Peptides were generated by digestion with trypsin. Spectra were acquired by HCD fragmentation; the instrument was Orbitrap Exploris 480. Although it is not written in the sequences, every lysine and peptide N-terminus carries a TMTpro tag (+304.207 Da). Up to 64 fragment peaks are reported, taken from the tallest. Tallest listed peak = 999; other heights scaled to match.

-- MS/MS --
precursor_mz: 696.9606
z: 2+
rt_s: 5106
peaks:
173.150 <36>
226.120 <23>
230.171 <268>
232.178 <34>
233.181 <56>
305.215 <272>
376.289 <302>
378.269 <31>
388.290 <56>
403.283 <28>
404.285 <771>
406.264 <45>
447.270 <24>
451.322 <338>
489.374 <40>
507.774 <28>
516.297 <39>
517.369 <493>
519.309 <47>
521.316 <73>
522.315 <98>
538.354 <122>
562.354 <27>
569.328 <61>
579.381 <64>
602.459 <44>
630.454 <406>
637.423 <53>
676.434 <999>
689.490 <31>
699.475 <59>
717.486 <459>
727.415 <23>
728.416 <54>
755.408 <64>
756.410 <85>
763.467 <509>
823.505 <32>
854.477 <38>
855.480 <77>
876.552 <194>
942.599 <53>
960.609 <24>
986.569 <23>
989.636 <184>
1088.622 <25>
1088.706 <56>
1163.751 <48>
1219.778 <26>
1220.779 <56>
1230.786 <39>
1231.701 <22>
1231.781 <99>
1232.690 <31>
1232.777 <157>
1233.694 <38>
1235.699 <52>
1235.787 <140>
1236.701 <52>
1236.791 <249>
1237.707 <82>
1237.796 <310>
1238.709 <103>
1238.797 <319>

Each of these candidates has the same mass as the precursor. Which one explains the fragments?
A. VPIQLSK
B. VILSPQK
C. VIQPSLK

It's B: VILSPQK. Matching b and y ions: 5 for A, 11 for B and 6 for C.

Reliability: very high
Peak labels:
226.120: int(PQ)
305.215: tag ion
376.289: a1+
404.285: b1+
451.322: y1+
489.374: a2+
517.369: b2+
562.354: y2-NH3+
579.381: y2+
602.459: a3+
630.454: b3+
676.434: y3+
689.490: a4+
699.475: b4-H2O+
717.486: b4+
763.467: y4+
876.552: y5+
942.599: b6+
989.636: y6+